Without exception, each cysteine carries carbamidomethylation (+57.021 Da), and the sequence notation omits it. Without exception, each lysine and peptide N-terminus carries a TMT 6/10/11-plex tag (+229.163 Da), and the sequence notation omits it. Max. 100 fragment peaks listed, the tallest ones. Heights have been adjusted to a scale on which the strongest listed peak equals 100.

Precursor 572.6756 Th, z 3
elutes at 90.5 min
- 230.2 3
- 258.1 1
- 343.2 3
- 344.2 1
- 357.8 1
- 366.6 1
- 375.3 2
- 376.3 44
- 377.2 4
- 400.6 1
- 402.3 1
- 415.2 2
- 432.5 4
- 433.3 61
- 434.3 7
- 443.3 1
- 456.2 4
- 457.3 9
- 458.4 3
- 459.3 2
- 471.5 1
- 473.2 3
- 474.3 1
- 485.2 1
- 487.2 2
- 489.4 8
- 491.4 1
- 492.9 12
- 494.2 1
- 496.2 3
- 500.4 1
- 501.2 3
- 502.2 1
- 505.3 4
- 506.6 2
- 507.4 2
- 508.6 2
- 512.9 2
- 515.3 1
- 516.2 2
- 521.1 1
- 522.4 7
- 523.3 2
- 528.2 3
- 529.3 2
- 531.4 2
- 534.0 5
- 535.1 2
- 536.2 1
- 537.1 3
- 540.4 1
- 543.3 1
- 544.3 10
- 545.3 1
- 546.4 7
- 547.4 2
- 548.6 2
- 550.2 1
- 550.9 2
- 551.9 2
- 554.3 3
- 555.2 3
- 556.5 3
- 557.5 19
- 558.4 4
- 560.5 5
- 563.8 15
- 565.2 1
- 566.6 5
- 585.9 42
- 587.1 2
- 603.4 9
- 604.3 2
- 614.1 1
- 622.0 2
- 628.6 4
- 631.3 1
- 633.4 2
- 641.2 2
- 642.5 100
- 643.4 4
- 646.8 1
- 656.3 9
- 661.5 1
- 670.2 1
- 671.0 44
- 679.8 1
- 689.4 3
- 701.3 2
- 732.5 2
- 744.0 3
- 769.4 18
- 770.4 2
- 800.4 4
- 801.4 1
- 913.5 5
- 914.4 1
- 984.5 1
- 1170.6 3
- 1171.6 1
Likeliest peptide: NIEDVIAQ[Deamidated]GIGK - high
Modified residues: deamidation on Q8
Monoisotopic mass: 1714.9871 Da
Error: +10.4 ppm
Intensity explained: 64%
Cleavages seen: 9 of 11
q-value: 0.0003
Measured neutral mass: 1715.005 Da
Order not shown by the fragments: N1-I2, E3-D4
Fragment assignments: 376.3 y1+, 377.2 y1+ iso1, 415.2 y2-H2O+, 433.3 y2+, 434.3 y2+ iso1, 457.3 b2+, 458.4 b2+ iso1, 492.9 b7++, 546.4 y3+, 547.4 y3+ iso1, 557.5 b8++, 585.9 b9++, 603.4 y4+, 604.3 y4+ iso1, 642.5 b10++, 671.0 b11++, 701.3 b4+, 732.5 y5+, 800.4 b5+, 801.4 b5+ iso1, 913.5 b6+, 914.4 b6+ iso1, 1170.6 b9+, 1171.6 b9+ iso1

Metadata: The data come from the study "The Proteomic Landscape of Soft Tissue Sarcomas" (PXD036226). The sample analysed here came from Homo sapiens. Experimental condition: material: formalin-fixed paraffin-embedded tumour tissue; clinical group: soft tissue sarcoma; mixed: 10 sarcoma patient samples plus pooled reference; fraction: high-pH fraction 05. Peptides were produced with trypsin as the protease. Instrument: Orbitrap Fusion Lumos, CID. Fragment masses are of low resolution, good to about 0.5 m/z.